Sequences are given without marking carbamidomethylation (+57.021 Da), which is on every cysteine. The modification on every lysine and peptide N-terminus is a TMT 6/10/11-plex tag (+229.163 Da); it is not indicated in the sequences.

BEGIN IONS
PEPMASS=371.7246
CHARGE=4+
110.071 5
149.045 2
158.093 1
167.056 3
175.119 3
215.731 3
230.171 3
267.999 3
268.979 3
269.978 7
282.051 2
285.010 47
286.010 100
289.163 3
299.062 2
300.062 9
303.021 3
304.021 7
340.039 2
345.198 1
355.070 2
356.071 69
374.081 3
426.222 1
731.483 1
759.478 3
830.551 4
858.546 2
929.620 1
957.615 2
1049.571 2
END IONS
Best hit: N[Deamidated]GKVVTHGGR
Conf.: 90%
Modifications: deamidation on N1
Mass error: +1.4 ppm
Explained intensity: 10%
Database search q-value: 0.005
Observed mass: 1482.869 Da
Stretches of unproven order: G2-K3
What each peak is:
m/z 175.119: y1 +R
m/z 289.163: y3 +GG
m/z 426.222: y4 +H
m/z 345.198: b1 +N[Deamidated]
m/z 759.478: b3 +GK
m/z 858.546: b4 +V
m/z 957.615: b5 +V
m/z 158.093: y1-NH3
m/z 731.483: a3
m/z 830.551: a4
m/z 929.620: a5
m/z 110.071: immonium H
m/z 230.171: cleaved tag

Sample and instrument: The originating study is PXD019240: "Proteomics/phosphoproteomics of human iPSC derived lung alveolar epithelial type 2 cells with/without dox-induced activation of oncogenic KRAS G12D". Organism of origin: Homo sapiens. Sample conditions: strain: iPSC line with NKX2-1 GFP and SFTPC tdTomato reporters; material: iPSC-derived alveolar epithelial type 2 cells; genotype: doxycycline-inducible KRAS G12D in AAVS1; extract: whole proteome; tmt mix: doxycycline vs vehicle. The digesting enzyme was trypsin. Acquisition instrument: Q Exactive HF-X. Processing: isotope clusters collapsed and converted to charge 1; other peaks left as measured.